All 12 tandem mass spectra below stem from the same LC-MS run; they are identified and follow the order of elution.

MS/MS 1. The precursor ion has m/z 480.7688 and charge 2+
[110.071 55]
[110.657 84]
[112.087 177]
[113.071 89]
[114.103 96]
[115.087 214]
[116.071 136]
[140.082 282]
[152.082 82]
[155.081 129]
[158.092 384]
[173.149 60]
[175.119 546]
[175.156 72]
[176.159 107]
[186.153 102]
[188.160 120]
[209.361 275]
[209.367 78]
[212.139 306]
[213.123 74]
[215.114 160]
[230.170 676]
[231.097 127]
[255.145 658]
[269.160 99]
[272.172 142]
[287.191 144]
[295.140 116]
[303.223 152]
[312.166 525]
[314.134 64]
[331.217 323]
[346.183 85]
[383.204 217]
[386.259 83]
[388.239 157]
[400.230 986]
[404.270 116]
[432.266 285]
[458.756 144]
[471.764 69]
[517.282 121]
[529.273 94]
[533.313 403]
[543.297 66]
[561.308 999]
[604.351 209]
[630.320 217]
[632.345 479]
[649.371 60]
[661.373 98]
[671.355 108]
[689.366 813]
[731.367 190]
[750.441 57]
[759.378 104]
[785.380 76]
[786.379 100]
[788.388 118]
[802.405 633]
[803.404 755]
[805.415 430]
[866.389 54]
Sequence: [+229.1629]-TTEAGPR
Probability correct: 99%
Other possibilities: none
Precursor mass error: -0.9 ppm | Bond coverage: 6 of 6
Fragment ions: 112.087 = imm. R-NH3, 155.081 = internal GP, 158.092 = y1-NH3+, 175.119 = y1+, 230.170 = cleaved tag, 231.097 = internal TE, 255.145 = y2-NH3+, 272.172 = y2+, 303.223 = a1+, 312.166 = y3-NH3+, 331.217 = b1+, 383.204 = y4-NH3+, 400.230 = y4+, 404.270 = a2+, 432.266 = b2+, 471.764 = precursor-H2O++, 529.273 = y5+, 533.313 = a3+, 543.297 = b3-H2O+, 561.308 = b3+, 604.351 = a4+, 630.320 = y6+, 632.345 = b4+, 661.373 = a5+, 671.355 = b5-H2O+, 689.366 = b5+

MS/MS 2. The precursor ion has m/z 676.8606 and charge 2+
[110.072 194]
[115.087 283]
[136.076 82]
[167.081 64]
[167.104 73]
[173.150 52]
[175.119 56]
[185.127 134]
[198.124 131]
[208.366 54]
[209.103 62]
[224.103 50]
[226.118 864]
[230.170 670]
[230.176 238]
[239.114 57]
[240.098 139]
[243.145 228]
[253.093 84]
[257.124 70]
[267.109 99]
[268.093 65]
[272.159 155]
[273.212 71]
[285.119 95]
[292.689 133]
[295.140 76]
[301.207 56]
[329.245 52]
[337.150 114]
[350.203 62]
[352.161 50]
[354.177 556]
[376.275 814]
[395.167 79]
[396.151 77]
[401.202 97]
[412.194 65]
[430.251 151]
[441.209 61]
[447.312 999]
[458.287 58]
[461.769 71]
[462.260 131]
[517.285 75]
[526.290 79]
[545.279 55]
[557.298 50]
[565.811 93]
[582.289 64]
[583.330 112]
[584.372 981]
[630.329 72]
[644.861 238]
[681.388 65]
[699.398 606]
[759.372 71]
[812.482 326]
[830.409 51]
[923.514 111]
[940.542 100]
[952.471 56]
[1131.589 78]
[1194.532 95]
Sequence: [+229.1629]-AEAEEAM[+15.9949]K[+229.1629]
Probability correct: 90%
Other possibilities: none
Precursor mass error: +0.5 ppm | Bond coverage: 6 of 7
Fragment ions: 230.170 = cleaved tag, 273.212 = a1+, 301.207 = b1+, 376.275 = y1+, 430.251 = b2+, 630.329 = b4+, 644.861 = precursor-CH4SO++, 759.372 = b5+, 830.409 = b6+

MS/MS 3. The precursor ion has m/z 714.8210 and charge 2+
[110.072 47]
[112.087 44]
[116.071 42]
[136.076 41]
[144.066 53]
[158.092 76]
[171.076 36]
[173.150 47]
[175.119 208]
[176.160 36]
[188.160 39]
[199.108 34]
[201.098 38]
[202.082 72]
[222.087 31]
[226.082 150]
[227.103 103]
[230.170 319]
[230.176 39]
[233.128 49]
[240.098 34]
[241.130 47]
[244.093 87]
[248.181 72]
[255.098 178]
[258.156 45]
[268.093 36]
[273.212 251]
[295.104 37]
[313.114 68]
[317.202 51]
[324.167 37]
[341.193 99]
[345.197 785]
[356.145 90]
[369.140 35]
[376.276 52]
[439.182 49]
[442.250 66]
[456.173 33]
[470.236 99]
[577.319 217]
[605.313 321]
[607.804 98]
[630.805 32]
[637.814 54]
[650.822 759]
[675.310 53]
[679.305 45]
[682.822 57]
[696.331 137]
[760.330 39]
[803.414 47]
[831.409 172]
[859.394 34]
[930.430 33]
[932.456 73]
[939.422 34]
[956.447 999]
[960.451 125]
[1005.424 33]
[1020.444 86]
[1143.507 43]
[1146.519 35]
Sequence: [+229.1629]-DPYPEEM[+15.9949]M[+15.9949]R
Probability correct: 99%
Other possibilities: none
Precursor mass error: +0.7 ppm | Bond coverage: 6 of 8
Fragment ions: 112.087 = imm. R-NH3, 136.076 = imm. Y, 158.092 = y1-NH3+, 175.119 = y1+, 230.170 = cleaved tag, 258.156 = y2-CH4SO+, 317.202 = a1+, 345.197 = b1+, 356.145 = internal PEE, 442.250 = b2+, 577.319 = a3+, 605.313 = b3+, 682.822 = precursor-CH4SO++, 760.330 = y6-CH4SO+, 803.414 = a5+, 831.409 = b5+, 932.456 = a6+, 960.451 = b6+, 1020.444 = y8-CH4SO+

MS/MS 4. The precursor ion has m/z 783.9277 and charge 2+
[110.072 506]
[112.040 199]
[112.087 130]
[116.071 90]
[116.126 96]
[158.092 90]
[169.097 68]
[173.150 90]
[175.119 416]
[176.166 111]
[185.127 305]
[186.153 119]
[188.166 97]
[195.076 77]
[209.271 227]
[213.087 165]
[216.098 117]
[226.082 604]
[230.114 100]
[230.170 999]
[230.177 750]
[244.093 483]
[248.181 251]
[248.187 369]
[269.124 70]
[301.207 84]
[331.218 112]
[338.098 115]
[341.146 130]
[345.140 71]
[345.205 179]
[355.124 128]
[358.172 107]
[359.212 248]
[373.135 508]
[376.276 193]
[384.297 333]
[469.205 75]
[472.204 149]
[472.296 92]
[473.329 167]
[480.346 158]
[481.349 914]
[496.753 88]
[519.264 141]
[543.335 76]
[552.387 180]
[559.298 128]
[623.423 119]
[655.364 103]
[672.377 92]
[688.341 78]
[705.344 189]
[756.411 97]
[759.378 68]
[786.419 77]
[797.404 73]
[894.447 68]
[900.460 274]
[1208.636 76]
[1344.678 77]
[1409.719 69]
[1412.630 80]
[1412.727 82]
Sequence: [+229.1629]-ELAENNHILER
Probability correct: 99%
Other possibilities: none
Precursor mass error: +2.8 ppm | Bond coverage: 8 of 10
Fragment ions: 110.072 = imm. H, 112.087 = imm. R-NH3, 158.092 = y1-NH3+, 175.119 = y1+, 230.170 = cleaved tag, 331.218 = a1+, 359.212 = b1+, 472.296 = b2+, 519.264 = b7++, 543.335 = b3+, 672.377 = b4+, 786.419 = b5+, 900.460 = b6+, 1208.636 = y10+

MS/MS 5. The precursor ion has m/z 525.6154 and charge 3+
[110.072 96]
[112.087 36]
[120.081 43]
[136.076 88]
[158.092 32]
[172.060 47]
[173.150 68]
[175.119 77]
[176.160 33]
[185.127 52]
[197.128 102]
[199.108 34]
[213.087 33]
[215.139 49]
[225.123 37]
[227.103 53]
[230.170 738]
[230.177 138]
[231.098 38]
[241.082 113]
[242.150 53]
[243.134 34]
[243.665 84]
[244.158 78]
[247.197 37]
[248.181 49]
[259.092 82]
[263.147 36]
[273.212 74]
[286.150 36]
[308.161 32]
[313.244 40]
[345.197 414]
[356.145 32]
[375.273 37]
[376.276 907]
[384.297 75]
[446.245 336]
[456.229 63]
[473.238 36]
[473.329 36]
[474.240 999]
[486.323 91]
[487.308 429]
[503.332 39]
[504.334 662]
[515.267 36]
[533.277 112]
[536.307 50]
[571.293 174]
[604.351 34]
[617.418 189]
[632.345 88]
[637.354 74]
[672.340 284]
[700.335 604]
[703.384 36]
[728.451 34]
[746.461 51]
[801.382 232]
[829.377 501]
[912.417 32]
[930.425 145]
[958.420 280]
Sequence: [+229.1629]-DEPEEELQK[+229.1629]
Probability correct: 99%
Other possibilities: none
Precursor mass error: +0.2 ppm | Bond coverage: 8 of 8
Fragment ions: 199.108 = internal EP-CO, 215.139 = internal EL-CO, 225.123 = internal EL-H2O, 227.103 = internal EP, 230.170 = cleaved tag, 231.098 = internal EE-CO, 241.082 = internal EE-H2O, 242.150 = internal LQ, 243.134 = internal EL, 244.158 = y2-NH3++, 259.092 = internal EE, 345.197 = b1+, 356.145 = internal EPE, 376.276 = y1+, 446.245 = a2+, 456.229 = b2-H2O+, 474.240 = b2+, 486.323 = y2-H2O+, 487.308 = y2-NH3+, 504.334 = y2+, 571.293 = b3+, 617.418 = y3+, 672.340 = a4+, 700.335 = b4+, 728.451 = y4-H2O+, 746.461 = y4+, 801.382 = a5+, 829.377 = b5+, 930.425 = a6+, 958.420 = b6+

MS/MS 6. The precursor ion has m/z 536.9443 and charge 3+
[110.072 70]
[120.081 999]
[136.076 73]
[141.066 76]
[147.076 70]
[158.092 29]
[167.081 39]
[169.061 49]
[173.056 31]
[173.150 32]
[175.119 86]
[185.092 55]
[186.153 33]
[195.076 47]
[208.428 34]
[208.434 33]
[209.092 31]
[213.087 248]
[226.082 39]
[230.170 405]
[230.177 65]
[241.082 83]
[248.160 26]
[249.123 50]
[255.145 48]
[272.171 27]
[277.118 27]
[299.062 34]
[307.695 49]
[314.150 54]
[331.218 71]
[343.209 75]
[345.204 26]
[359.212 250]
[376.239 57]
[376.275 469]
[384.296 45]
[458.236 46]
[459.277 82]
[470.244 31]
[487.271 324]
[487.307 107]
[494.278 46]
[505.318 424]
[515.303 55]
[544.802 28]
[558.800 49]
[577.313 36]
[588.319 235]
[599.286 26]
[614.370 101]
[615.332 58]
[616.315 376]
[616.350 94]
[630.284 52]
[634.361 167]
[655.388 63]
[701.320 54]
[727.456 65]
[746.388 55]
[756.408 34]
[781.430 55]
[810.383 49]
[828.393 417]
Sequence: [+229.1629]-EQEPDFEEK[+229.1629]
Probability correct: 99%
Other possibilities: none
Precursor mass error: +1.6 ppm | Bond coverage: 7 of 8
Fragment ions: 120.081 = imm. F, 185.092 = internal PD-CO, 213.087 = internal PD, 230.170 = cleaved tag, 249.123 = internal FE-CO, 277.118 = internal FE, 331.218 = a1+, 359.212 = b1+, 376.275 = y1+, 459.277 = a2+, 470.244 = b2-NH3+, 487.271 = b2+, 487.307 = y2-H2O+, 505.318 = y2+, 588.319 = a3+, 599.286 = b3-NH3+, 616.315 = b3+, 616.350 = y3-H2O+, 634.361 = y3+, 781.430 = y4+, 810.383 = b5-H2O+, 828.393 = b5+

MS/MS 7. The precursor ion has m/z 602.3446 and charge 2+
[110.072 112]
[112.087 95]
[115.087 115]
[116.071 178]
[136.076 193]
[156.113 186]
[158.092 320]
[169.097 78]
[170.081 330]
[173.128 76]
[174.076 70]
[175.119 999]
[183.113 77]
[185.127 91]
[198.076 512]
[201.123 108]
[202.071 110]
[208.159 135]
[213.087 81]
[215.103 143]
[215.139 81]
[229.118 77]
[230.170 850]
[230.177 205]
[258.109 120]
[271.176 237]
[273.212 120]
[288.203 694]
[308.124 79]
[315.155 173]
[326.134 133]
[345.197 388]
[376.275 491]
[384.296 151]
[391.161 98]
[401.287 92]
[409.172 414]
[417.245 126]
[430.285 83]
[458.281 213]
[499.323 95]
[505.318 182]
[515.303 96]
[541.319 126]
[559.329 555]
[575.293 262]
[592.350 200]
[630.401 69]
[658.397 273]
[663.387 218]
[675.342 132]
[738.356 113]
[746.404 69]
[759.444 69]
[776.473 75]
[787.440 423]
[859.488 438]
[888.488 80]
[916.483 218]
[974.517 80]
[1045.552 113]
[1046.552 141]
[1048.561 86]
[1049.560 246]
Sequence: [+229.1629]-DLTVEELR
Probability correct: 99%
Other possibilities: none
Precursor mass error: +3.1 ppm | Bond coverage: 7 of 7
Fragment ions: 112.087 = imm. R-NH3, 158.092 = y1-NH3+, 175.119 = y1+, 230.170 = cleaved tag, 271.176 = y2-NH3+, 288.203 = y2+, 345.197 = b1+, 417.245 = y3+, 430.285 = a2+, 458.281 = b2+, 541.319 = b3-H2O+, 559.329 = b3+, 630.401 = a4+, 658.397 = b4+, 746.404 = y6+, 759.444 = a5+, 787.440 = b5+, 859.488 = y7+, 888.488 = a6+, 916.483 = b6+

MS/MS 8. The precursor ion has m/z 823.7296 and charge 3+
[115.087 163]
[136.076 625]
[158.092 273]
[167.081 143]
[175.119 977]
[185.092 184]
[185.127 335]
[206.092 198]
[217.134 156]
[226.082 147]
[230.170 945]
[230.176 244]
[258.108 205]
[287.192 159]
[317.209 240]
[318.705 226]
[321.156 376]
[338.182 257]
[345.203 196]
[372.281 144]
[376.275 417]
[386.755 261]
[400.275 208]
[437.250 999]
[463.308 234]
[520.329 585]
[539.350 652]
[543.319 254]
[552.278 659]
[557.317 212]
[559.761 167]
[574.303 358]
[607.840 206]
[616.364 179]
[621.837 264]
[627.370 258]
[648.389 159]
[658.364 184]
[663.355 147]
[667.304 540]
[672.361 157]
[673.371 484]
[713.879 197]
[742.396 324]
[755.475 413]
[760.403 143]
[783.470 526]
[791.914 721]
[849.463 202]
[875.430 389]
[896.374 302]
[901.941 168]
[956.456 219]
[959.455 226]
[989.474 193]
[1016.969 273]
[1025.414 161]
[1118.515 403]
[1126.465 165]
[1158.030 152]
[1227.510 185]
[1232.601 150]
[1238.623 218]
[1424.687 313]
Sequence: [+229.1629]-GIRPFPSEETTENDDDVYR
Probability correct: 99%
Other possibilities: none
Precursor mass error: +0.5 ppm | Bond coverage: 12 of 18
Fragment ions: 136.076 = imm. Y, 158.092 = y1-NH3+, 167.081 = internal PS-H2O, 175.119 = y1+, 185.092 = internal PS, 230.170 = cleaved tag, 287.192 = b1+, 318.705 = b4-NH3++, 321.156 = y2-NH3+, 338.182 = y2+, 372.281 = a2+, 400.275 = b2+, 437.250 = y3+, 539.350 = b3-NH3+, 552.278 = y4+, 557.317 = b8++, 621.837 = b9++, 663.355 = b10-H2O++, 667.304 = y5+, 672.361 = b10++, 713.879 = b11-H2O++, 783.470 = b5-NH3+, 896.374 = y7+, 901.941 = b14++, 959.455 = b15++, 1016.969 = b16++, 1025.414 = y8+, 1126.465 = y9+, 1227.510 = y10+

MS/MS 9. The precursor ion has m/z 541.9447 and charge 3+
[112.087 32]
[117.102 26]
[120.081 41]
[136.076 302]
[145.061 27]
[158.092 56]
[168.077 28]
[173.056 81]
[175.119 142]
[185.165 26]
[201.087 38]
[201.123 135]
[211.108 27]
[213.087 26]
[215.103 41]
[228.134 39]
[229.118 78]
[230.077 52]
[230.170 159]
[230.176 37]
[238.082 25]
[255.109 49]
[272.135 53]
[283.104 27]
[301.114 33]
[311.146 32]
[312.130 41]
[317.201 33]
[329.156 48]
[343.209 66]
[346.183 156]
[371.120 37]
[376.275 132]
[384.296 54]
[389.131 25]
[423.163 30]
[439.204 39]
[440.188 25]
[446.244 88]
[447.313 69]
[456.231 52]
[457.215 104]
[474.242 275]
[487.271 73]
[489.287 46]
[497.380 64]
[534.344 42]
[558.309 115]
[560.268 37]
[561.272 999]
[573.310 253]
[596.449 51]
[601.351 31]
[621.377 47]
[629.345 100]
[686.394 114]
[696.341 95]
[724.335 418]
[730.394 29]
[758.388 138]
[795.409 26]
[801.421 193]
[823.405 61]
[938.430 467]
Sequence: [+229.1629]-SEDYVDIVQGNR
Probability correct: 99%
Other possibilities: none
Precursor mass error: +1.2 ppm | Bond coverage: 10 of 11
Fragment ions: 112.087 = imm. R-NH3, 136.076 = imm. Y, 158.092 = y1-NH3+, 175.119 = y1+, 201.123 = internal DI-CO, 215.103 = internal VD, 228.134 = internal VQ, 229.118 = internal DI, 230.170 = cleaved tag, 272.135 = y2-NH3+, 317.201 = b1+, 329.156 = y3-NH3+, 346.183 = y3+, 446.244 = b2+, 456.231 = y4-H2O+, 457.215 = y4-NH3+, 474.242 = y4+, 561.272 = b3+, 573.310 = y5+, 686.394 = y6+, 696.341 = a4+, 724.335 = b4+, 795.409 = a5+, 801.421 = y7+, 823.405 = b5+, 938.430 = b6+

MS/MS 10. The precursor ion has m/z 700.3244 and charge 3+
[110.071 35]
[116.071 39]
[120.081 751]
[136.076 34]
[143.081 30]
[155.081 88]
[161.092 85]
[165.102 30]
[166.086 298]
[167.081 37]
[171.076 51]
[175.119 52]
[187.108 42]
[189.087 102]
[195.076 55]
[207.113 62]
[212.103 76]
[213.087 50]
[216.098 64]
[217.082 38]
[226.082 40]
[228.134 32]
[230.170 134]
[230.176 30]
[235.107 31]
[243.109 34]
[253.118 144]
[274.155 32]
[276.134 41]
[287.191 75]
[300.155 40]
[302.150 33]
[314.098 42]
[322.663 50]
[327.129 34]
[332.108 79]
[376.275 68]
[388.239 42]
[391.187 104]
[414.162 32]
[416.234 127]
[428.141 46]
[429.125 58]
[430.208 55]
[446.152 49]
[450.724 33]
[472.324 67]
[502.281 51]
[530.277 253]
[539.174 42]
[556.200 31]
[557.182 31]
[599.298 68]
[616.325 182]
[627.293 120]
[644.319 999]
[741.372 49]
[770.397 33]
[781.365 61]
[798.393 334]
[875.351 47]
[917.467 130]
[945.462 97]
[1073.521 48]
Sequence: [+229.1629]-GENNPGFQNTDDVQTSF
Probability correct: 99%
Other possibilities: none
Precursor mass error: +3.4 ppm | Bond coverage: 10 of 16
Fragment ions: 120.081 = imm. F, 155.081 = internal PG, 161.092 = internal TS-CO, 166.086 = y1+, 171.076 = internal TS-H2O, 189.087 = internal TS, 212.103 = internal NP, 216.098 = internal NT, 217.082 = internal TD, 228.134 = internal VQ, 230.170 = cleaved tag, 235.107 = y2-H2O+, 243.109 = internal QN, 253.118 = y2+, 276.134 = internal FQ, 287.191 = b1+, 302.150 = internal PGF, 314.098 = internal TDD-H2O, 332.108 = internal TDD, 388.239 = a2+, 416.234 = b2+, 430.208 = internal PGFQ, 446.152 = internal NTDD, 502.281 = a3+, 530.277 = b3+, 616.325 = a4+, 627.293 = b4-NH3+, 644.319 = b4+, 741.372 = b5+, 770.397 = a6+, 781.365 = b6-NH3+, 798.393 = b6+, 917.467 = a7+, 945.462 = b7+, 1073.521 = b8+

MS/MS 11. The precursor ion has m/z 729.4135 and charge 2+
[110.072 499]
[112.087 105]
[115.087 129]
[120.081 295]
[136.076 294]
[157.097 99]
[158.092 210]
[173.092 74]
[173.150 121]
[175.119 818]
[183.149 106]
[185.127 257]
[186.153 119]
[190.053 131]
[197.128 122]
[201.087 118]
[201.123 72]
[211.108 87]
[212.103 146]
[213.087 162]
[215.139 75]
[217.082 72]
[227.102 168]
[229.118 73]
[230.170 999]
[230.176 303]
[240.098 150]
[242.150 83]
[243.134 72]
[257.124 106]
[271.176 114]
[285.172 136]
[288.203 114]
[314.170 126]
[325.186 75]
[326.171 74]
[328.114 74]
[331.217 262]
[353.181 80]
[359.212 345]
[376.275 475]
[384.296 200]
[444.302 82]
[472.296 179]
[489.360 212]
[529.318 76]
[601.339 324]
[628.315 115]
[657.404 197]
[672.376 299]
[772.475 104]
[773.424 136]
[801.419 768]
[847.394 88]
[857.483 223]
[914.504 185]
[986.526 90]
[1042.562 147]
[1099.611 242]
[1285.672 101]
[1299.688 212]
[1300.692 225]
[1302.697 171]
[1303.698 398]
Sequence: [+229.1629]-ELEAEIQQLR
Probability correct: 99%
Other possibilities: none
Precursor mass error: +2.5 ppm | Bond coverage: 9 of 9
Fragment ions: 112.087 = imm. R-NH3, 158.092 = y1-NH3+, 175.119 = y1+, 230.170 = cleaved tag, 271.176 = y2-NH3+, 288.203 = y2+, 314.170 = internal LEA, 331.217 = a1+, 359.212 = b1+, 444.302 = a2+, 472.296 = b2+, 601.339 = b3+, 657.404 = y5+, 672.376 = b4+, 773.424 = a5+, 801.419 = b5+, 857.483 = y7+, 914.504 = b6+, 986.526 = y8+, 1042.562 = b7+, 1099.611 = y9+

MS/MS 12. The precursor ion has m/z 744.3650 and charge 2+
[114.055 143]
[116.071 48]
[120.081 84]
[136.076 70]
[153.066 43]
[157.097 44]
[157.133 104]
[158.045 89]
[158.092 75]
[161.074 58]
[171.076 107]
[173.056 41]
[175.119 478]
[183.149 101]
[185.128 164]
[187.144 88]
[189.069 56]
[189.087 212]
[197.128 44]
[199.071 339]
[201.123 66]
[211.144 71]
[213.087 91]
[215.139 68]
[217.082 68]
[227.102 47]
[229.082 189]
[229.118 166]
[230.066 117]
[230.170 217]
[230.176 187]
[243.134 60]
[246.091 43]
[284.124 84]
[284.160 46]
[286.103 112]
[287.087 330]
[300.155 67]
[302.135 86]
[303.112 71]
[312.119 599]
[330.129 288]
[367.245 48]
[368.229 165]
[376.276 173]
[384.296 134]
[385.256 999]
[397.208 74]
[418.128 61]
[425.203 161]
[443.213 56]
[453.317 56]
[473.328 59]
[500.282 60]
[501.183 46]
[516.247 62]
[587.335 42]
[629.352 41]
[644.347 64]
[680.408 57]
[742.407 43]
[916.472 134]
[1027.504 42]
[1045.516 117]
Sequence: [+42.0106]-ADTLESSLEDPLR
Probability correct: 99%
Other possibilities: none
Precursor mass error: +0.2 ppm | Bond coverage: 9 of 12
Fragment ions: 114.055 = b1+, 158.092 = y1-NH3+, 175.119 = y1+, 183.149 = internal PL-CO, 187.144 = internal TL-CO, 189.087 = internal DT-CO, 197.128 = internal TL-H2O, 199.071 = internal DT-H2O, 201.123 = internal SL, 211.144 = internal PL, 213.087 = internal DP, 215.139 = internal TL, 217.082 = internal DT, 229.082 = b2+, 243.134 = internal LE, 302.135 = a3+, 312.119 = b3-H2O+, 330.129 = b3+, 367.245 = y3-H2O+, 368.229 = y3-NH3+, 385.256 = y3+, 425.203 = b4-H2O+, 443.213 = b4+, 500.282 = y4+, 742.407 = y6+, 916.472 = y8+, 1027.504 = y9-H2O+, 1045.516 = y9+

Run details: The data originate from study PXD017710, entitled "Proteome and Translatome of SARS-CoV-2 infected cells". The sample derives from Homo sapiens. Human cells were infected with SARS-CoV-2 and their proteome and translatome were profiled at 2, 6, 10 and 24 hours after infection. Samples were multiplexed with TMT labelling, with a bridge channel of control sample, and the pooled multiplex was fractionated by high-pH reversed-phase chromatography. The digest was prepared with trypsin. Mass spectrometer Q Exactive HF, fragmentation HCD.